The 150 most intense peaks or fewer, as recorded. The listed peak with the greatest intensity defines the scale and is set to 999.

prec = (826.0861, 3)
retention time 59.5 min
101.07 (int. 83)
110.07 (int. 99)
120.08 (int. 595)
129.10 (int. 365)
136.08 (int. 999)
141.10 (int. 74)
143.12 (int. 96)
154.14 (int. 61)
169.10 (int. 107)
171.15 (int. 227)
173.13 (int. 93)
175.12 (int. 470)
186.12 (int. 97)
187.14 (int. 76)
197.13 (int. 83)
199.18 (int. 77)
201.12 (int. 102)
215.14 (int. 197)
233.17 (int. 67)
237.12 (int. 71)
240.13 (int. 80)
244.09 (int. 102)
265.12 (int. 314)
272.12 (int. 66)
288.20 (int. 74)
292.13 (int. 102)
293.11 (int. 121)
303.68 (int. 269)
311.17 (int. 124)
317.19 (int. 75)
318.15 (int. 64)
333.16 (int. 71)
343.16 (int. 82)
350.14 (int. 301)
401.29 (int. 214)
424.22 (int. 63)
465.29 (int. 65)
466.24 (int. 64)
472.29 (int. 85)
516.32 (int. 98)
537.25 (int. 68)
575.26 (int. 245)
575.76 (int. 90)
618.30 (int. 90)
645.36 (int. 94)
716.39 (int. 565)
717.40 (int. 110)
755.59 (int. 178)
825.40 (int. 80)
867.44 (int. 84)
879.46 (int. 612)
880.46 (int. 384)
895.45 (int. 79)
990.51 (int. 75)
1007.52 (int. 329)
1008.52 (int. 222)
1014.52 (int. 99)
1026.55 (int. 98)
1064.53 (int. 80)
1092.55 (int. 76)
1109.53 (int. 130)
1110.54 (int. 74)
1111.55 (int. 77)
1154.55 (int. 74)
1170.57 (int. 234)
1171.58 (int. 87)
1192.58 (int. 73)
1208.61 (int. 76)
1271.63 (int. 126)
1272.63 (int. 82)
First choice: YEGLM[Oxidation]GKPSILTYQYAEDLIR (99%)
PTMs: oxidation on M5; Bond coverage: 13 of 20; Source protein: Haloacid dehalogenase-like hydrolase domain-containing 5 (HDHD5, Q9BXW7); Position in protein: 273-293; Precursor neutral mass: 2475.236 Da; Order not fixed by the main ion series: Y1-E2, L4-I10
Fragment annotation:
ion	m/z
Y immonium	136.08
y7	879.46
y6	716.39
y1	175.12
y7 isotope	880.46
y8	1007.52
a2	265.12
b3	350.14
y9	1170.57
y8 isotope	1008.52
y3	401.29
internal LT	215.14
y10	1271.63
b2	293.11
y6 isotope	717.40
internal YQ	292.13
internal SI	201.12
y4	516.32
internal GK	186.12
y5	645.36
internal SI-CO	173.13
y9 isotope	1171.58
Q immonium	101.07
internal LT-H2O	197.13
y10 isotope	1272.63
internal LT-CO	187.14
b10	1092.55
y2	288.20
internal M[Oxidation]GK	333.16
internal GLM[Oxidation]	318.15

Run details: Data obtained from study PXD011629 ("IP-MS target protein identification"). Conditions of this sample: material: SDS-PAGE gel band of immunoprecipitate; treatment: immunoprecipitation with monoclonal antibody; extract: antibody pull-down, in-gel digest. Enzyme: trypsin. Fragment ions were generated by HCD.